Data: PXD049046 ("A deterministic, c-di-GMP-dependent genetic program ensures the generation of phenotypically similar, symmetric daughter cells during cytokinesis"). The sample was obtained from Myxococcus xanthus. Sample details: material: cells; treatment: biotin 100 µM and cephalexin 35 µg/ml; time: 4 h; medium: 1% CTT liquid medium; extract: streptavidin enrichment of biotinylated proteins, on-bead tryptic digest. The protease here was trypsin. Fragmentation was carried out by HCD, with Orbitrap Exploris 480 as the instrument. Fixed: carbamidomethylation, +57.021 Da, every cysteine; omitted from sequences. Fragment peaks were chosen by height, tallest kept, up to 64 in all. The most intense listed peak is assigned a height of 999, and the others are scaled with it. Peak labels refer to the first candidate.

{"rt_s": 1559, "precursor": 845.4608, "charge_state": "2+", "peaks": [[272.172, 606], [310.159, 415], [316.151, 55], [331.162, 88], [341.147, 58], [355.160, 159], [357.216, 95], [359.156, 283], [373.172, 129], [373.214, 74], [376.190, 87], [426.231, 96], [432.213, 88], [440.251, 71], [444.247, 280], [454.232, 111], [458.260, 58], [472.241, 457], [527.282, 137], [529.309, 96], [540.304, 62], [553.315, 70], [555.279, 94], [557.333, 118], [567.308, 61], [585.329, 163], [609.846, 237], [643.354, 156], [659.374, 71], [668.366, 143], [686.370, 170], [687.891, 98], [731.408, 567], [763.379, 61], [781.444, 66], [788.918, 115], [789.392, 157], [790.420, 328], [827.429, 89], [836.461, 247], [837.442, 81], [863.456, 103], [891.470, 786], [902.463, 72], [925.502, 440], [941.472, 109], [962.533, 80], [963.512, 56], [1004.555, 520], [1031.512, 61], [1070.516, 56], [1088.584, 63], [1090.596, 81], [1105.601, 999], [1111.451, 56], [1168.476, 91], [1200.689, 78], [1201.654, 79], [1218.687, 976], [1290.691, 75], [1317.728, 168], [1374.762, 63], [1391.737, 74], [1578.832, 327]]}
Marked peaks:
y_4: 529.309
y_5 +N: 643.354
y_6 +F: 790.420
y_7 +T: 891.470
y_8 +L: 1004.555
y_9 +T: 1105.601
y_10 +L: 1218.687
y_10++: 609.846
y_12 +GV: 1374.762
y_12++: 687.891
y_13++ +S: 731.408
y_14++ +D: 788.918
b_3 +LDS: 316.151
b_4 +G: 373.172
b_5 +V: 472.241
b_6 +L: 585.329
b_7 +T: 686.370
b_12: 1317.728
y_9-NH3: 1088.584
y_10-NH3: 1201.654
b_4-H2O: 355.160
b_5-H2O: 454.232
b_6-H2O: 567.308
b_7-H2O: 668.366
b_8-H2O: 781.444
a_5: 444.247
a_6: 557.333
p-H2O++: 836.461
int SGVL: 357.216
int DSGV: 359.156
Interpretation: LDSGVLTLTFNRPEK (99%)
Modifications: none | Elemental formula: C75H124N20O24 | Monoisotopic mass: 1688.9097 Da | Intensity explained: 65% | Backbone bonds with an ion: 12 of 14 | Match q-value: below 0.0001 | Order not shown by the fragments: P13-K15